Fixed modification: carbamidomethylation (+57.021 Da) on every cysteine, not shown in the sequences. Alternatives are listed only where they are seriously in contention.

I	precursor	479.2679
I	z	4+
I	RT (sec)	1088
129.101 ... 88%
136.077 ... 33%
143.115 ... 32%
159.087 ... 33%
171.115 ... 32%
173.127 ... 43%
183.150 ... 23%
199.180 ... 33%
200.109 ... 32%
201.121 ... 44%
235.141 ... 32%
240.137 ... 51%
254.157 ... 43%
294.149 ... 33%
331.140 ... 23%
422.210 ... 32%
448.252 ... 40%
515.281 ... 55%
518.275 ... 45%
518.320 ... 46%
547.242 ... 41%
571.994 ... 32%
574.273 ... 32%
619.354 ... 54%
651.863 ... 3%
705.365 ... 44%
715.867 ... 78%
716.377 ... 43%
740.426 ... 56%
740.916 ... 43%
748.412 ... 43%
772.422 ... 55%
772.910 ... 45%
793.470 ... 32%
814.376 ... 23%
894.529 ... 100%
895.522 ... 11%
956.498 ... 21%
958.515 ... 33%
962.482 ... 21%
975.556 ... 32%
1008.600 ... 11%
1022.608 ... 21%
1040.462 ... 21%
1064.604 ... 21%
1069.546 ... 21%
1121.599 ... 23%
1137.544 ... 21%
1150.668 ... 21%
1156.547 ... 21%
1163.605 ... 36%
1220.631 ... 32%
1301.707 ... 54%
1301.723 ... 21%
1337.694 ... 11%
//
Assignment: VTGLIESQKPRPSVQM[+15.9949]K
Match confidence: secure, 99%
Mods: oxidation on M16
Elemental formula: C82H144N24O26S
Share of listed intensity explained: 29%
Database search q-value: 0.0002
Protein's organism: Cyprinus carpio
Matched peaks:
a2: 173.127
b2: 201.121
b3-H2O: 240.137
y2: 294.149
y3: 422.210
y13+++: 515.281
y6: 705.365
y12++: 715.867
y13++: 772.422
y8: 958.515
y9-CH4SO: 1022.608
y10-CH4SO: 1150.668
y11: 1301.707

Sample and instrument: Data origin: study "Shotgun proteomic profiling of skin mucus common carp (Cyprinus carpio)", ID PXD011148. Species of origin: Cyprinus carpio. Conditions of this sample: material: skin mucus; treatment: Ichthyophthirius multifiliis exposure by cohabitation; time: 9 days post-exposure; group: exposed 9 days. For digestion, trypsin was used. Tandem mass spectra were obtained on TripleTOF 5600.